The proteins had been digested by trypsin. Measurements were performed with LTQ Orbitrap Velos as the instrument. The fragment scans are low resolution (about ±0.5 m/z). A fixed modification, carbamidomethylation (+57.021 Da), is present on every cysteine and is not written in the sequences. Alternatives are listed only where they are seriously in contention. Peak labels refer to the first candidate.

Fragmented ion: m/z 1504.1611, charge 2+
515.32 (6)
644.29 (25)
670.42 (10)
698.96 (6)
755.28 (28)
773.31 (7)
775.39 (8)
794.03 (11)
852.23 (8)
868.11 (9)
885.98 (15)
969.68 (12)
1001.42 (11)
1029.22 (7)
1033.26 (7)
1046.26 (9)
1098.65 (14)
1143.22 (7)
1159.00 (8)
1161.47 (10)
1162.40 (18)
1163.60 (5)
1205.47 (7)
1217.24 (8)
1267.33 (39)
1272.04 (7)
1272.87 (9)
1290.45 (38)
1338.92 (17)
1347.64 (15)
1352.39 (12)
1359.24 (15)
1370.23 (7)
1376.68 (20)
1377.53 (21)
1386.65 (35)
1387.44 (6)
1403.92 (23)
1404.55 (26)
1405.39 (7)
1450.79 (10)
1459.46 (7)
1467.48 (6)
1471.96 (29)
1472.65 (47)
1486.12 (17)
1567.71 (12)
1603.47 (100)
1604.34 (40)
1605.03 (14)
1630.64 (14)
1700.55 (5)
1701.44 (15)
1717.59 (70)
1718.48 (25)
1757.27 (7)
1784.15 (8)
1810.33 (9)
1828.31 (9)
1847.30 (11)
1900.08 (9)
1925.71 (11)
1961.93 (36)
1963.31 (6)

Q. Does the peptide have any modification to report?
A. Yes, the peptide carries oxidation on M19.

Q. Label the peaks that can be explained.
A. 515.32 is y4 | 644.29 is y5 | 773.31 is y6 | 1033.26 is y8 | 1162.40 is y9 | 1377.53 is y11 | 1603.47 is y13 | 1961.93 is y16 | 1267.33 is y22++ | 1347.64 is y23++ | 1403.92 is y24++ | 775.39 is b7 | 1046.26 is b10 | 1161.47 is b11 | 1404.55 is b13 | 1630.64 is b15 | 755.28 is y6-H2O | 1143.22 is b11-H2O | 1386.65 is b13-H2O | 1290.45 is b12 or y10 | 1717.59 is y14 or b16 | 1405.39 is b13 M+1 | 1604.34 is y13 M+1

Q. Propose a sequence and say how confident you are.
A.
* SLLCGEDEAADENPESQEM(ox)LEEQLVR: 0.99

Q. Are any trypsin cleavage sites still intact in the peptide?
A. Missed sites: 0.

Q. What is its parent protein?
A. Exportin-5 (XPO5, Q9HAV4), residues 938 to 963.

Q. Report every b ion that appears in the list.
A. b7, b10, b11, b13 and b15.